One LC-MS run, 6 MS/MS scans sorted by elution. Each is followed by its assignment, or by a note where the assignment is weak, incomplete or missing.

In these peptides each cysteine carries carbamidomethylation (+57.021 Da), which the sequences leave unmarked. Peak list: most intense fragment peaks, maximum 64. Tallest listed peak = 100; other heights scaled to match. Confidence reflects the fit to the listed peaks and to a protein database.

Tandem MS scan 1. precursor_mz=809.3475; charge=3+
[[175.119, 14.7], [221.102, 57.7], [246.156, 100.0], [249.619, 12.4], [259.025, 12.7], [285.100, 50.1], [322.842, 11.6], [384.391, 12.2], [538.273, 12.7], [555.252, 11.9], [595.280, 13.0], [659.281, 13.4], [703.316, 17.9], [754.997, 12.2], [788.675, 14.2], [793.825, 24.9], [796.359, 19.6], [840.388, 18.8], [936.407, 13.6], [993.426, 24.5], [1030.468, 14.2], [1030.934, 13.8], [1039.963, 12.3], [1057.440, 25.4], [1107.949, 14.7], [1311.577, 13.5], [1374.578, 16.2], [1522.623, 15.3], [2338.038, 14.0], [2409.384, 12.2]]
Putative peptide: M(ox)HTFGLHPDGPFGGM(diox)GGSAYDAR
Conf.: long shot, 35%
Could also be: another sequence or form (likely, 65%)
Observed mass: 2425.021 Da
Ion assignments:
- y1, 175.119
- y2, 246.156
- y5, 595.280
- y8, 796.359
- y13(2+), 659.281
- y14, 1374.578
- y16(2+), 793.825
- b2, 285.100
- b6, 703.316
- b7, 840.388
- b10(2+), 555.252
- b2-CH4SO, 221.102

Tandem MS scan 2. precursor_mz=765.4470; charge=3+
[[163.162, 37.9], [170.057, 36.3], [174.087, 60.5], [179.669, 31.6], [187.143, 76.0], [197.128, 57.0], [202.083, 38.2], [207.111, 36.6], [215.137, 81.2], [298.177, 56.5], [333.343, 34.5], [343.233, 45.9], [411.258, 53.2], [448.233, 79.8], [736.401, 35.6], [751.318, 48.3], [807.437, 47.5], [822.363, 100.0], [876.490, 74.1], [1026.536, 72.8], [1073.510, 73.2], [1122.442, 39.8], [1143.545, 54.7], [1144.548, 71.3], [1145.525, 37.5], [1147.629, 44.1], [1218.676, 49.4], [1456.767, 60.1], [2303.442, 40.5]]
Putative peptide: ITLTLPVVTHALNIAFVATGGGK via the M+1 peak
Conf.: very likely, 90%
Modifications: none
Calculated monoisotopic mass: 2292.3206 Da
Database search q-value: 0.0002
Observed mass: 2293.319 Da (M+1 peak)
Ion assignments:
- y8, 736.401
- y9, 807.437
- y12, 1147.629
- y13, 1218.676
- y15, 1456.767
- y18(2+), 876.490
- b2, 215.137
- b2-H2O, 197.128
- b4-H2O, 411.258
- a2, 187.143

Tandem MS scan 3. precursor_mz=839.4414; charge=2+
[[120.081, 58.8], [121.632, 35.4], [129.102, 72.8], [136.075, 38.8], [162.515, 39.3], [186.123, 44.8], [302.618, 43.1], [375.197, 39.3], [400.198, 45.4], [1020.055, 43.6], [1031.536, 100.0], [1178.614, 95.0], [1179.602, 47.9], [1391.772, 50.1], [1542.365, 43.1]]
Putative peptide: VWNVFVETVLDAER via the M+1 peak
Conf.: likely, 80%
Could also be: another sequence or form (long shot, 20%)
Observed mass: 1676.868 Da (M+1 peak)
Ion assignments:
- y3, 375.197
- y9, 1031.536
- y10, 1178.614
- b3, 400.198
- imm F, 120.081

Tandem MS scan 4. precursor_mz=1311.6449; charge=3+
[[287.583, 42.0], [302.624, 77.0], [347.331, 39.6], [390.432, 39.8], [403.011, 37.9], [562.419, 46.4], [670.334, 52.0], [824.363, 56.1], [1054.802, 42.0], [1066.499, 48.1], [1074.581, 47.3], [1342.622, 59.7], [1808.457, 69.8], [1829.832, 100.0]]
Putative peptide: IADALDAIKYPAGSTIISEGDPGDAFYLLESGEADAFK via the M+2 peak
Conf.: toss-up, 60%
Could also be: another sequence or form (toss-up, 40%)
Observed mass: 3931.913 Da (M+2 peak)
Ion assignments:
- y8, 824.363
- y10, 1066.499
- y12, 1342.622
- y17, 1829.832
- b7, 670.334
- b10, 1074.581

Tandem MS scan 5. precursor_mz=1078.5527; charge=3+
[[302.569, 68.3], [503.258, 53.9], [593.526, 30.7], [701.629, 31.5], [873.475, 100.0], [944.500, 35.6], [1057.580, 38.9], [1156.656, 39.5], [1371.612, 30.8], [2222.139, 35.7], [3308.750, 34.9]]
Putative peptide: M(ox)LVDLSAAQDVEAGDGTTSVVVIAGSLLGAAER via the M+2 peak
Conf.: toss-up, 60%
Could also be: another sequence or form (toss-up, 40%)
Observed mass: 3232.636 Da (M+2 peak)
Ion assignments:
- y5, 503.258
- y9, 873.475
- y10, 944.500
- y11, 1057.580
- y12, 1156.656

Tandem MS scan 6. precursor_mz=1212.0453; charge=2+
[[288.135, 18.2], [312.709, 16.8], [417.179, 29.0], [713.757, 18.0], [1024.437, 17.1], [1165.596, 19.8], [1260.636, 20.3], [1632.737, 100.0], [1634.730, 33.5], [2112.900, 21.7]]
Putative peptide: TWEMELPCDVEGWIEIVCR via the M+1 peak
Conf.: toss-up, 60%
Could also be: another sequence or form (toss-up, 40%)
Observed mass: 2422.076 Da (M+1 peak)
Ion assignments:
- y10, 1260.636
- y13, 1632.737
- b2, 288.135
- b3, 417.179

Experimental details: The material is from Aspergillus brasiliensis CBS 101740. Conditions of this sample: strain: CBS 101740; material: conidia; treatment: pulsed light; dose: 1.24 J/cm2. Digested with trypsin. Acquisition was done on Q Exactive HF.